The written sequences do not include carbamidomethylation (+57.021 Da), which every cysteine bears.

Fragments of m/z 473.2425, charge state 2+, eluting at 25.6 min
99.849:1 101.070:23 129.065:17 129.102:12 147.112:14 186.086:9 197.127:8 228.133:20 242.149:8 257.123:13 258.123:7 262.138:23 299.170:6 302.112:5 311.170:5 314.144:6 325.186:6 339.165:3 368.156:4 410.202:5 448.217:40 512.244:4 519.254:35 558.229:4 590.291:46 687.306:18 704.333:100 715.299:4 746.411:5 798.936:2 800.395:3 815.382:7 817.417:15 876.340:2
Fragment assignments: 147.112 y1 +K, 262.138 y2 +D, 448.217 y3 +W, 519.254 y4 +A, 590.291 y5 +A, 704.333 y6 +N, 817.417 y7 +I, 129.065 b2 +GA, 242.149 b3 +I, 129.102 y1-H2O, 687.306 y6-NH3, 800.395 y7-NH3, 339.165 b4-NH3, 410.202 b5-NH3, 101.070 a2, 186.086 int. NA, 228.133 int. IN, 257.123 int. NAA, 258.123 int. AW, 299.170 int. AIN, 302.112 int. WD
Best match: GAINAAWDK, 99%
Theoretical neutral mass: 944.4716 Da
Explained intensity: 88%
Protein match: LGFP repeat protein (MSMEG_2739, A0QVY4)
Organism: Mycolicibacterium smegmatis
Observed mass: 944.470 Da
Order not shown by the fragments: G1-A2

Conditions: Sample source (organism): Mycolicibacterium smegmatis. Conditions of this sample: material: cells; genotype: ApeB-FLAG; treatment: anhydrotetracycline induction; dose: 10 ng/mL anhydrotetracycline; time: stationary phase (24 h); medium: Middlebrook 7H9 with 0.2% glycerol and 0.05% Tween 80; extract: anti-FLAG immunoprecipitation eluate. Digestion of the proteins employed trypsin. How were the spectra acquired? On Orbitrap Fusion Lumos, using HCD.